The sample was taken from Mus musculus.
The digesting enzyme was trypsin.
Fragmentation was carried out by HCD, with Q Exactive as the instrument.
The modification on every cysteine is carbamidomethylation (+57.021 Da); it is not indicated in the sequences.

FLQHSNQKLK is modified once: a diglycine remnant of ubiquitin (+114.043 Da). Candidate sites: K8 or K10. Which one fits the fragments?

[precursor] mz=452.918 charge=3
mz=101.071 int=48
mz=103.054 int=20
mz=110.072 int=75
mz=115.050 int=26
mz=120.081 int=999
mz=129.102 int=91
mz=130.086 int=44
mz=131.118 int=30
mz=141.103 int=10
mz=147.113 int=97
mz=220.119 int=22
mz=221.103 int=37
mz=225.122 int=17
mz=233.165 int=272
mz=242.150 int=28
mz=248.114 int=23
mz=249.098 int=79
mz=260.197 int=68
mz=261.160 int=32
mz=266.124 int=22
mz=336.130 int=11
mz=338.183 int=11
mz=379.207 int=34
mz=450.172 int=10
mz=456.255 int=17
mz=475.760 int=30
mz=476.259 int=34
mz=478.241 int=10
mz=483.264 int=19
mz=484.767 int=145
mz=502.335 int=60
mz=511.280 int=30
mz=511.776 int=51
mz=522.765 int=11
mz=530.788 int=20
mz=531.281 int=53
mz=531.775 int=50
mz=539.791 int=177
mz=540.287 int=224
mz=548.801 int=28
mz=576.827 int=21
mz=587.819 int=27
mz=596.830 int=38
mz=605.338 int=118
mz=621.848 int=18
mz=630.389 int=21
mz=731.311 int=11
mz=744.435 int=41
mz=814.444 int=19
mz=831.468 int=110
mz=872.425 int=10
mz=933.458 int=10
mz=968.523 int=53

Answer: K8 (FLQHSNQK(gg)LK). The assignment to K8 agrees with y1+ at 147.113 and y2+ at 260.197, while the assignment to K10 does not.

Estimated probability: 99%
Fragment matches: 101.071 Imm-Q, 110.072 Imm-H, 120.081 Imm-F, 129.102 y1-H2O+, 130.086 y1-NH3+, 147.113 y1+, 233.165 a2+, 242.150 int. LQ, 260.197 y2+, 261.160 b2+, 266.124 int. QH, 379.207 int. LQH, 475.760 y7-H2O++, 476.259 y7-H2O++ 13C, 484.767 y7++, 502.335 y3+, 539.791 y8-H2O++, 540.287 y8-NH3++, 548.801 y8++, 596.830 y9-NH3++, 605.338 y9++, 630.389 y4+, 744.435 y5+, 814.444 y6-NH3+, 831.468 y6+, 968.523 y7+